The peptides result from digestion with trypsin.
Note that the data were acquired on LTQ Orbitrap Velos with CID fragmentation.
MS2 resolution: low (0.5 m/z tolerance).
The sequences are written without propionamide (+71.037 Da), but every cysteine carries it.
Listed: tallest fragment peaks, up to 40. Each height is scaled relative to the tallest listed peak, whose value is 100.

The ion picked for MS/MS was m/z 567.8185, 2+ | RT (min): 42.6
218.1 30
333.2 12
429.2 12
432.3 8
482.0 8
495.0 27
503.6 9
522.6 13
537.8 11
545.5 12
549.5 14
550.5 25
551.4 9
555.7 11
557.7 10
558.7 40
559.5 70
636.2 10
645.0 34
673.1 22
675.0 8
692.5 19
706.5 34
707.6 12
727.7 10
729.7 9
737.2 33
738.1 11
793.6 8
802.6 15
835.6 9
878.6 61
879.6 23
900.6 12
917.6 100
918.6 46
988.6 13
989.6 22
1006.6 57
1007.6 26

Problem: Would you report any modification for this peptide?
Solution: Modifications to report: none.

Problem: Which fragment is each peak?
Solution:
m/z 218.1: y2
m/z 333.2: y3
m/z 432.3: y4
m/z 545.5: y5
m/z 692.5: y6
m/z 878.6: y7
m/z 1006.6: y8
m/z 802.6: b6
m/z 917.6: b7
m/z 988.6: b8
m/z 989.6: y8-17
m/z 900.6: b7-17
m/z 495.0: b8^2+ or y8-18^2+
m/z 558.7: p-18^2+
m/z 879.6: y7 iso1
m/z 918.6: b7 iso1
m/z 1007.6: y8 iso1

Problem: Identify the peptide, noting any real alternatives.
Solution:
1. KQWFLVDAK (secure, 99%)